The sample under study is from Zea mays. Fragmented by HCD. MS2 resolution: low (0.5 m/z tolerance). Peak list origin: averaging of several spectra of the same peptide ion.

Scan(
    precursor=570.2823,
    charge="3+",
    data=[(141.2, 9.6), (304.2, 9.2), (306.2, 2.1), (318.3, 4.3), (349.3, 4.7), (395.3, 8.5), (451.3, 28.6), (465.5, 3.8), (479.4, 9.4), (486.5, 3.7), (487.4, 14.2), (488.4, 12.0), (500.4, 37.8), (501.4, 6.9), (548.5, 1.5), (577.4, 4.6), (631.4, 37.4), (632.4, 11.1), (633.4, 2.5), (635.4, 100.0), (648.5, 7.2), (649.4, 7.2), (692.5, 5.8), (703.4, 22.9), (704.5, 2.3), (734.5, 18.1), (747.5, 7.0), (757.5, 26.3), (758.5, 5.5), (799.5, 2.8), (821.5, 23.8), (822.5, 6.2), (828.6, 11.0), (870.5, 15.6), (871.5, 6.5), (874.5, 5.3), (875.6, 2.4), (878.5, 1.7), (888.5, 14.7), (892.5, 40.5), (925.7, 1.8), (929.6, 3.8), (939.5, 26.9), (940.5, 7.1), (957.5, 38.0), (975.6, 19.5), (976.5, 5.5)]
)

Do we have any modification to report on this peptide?
Yes, report oxidation on M14.

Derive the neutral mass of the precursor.
1707.825 Da, where the mass equals 3 times (m/z − 1.00728).

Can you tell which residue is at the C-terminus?
That is arginine (R).

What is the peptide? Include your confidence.
EPVHGEAPASVALM[+15.9949]ER 98%

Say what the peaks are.
304.2 = y2; 318.3 = y5^2; 451.3 = y3; 479.4 = b10-H2O^2; 486.5 = y9-H2O^2; 631.4 = b6-H2O; 632.4 = b6-H2O 13C; 635.4 = y5; 703.4 = b14^2; 734.5 = y6; 799.5 = b8-H2O; 821.5 = y7; 822.5 = y7 13C; 870.5 = b9-H2O; 871.5 = b9-H2O 13C; 874.5 = y8-H2O; 888.5 = b9; 892.5 = y8; 957.5 = b10-H2O; 975.6 = b10; 976.5 = b10 13C

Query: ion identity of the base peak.
You are looking at y5 at m/z 635.4, which corresponds to the last 5 residues (ALMER), charge 1+.

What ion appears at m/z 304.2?
It is y2 at m/z 304.2: the last 2 residues (ER), charge 1+.

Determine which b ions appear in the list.
b9, b10 and b14.